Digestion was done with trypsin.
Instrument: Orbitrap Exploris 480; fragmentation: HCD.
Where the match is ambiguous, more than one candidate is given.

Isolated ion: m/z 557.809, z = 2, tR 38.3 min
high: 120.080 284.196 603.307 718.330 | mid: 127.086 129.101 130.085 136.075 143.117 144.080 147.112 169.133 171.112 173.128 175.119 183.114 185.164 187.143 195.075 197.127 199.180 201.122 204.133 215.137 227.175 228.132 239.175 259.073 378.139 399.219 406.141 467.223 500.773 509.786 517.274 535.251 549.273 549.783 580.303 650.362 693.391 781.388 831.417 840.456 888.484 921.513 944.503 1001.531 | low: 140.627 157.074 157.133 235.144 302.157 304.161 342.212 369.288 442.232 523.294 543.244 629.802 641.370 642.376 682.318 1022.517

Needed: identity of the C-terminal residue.
Residue: arginine (R).

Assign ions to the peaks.
175.12,y1
304.16,y2
603.31,y5
302.16,y5++
718.33,y6
831.42,y7
944.50,y8
1001.53,y9
171.11,b2
284.20,b3
143.12,a2
399.22,internal GLLD

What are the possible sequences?
1. LGLLDPTTER, almost certain, 99%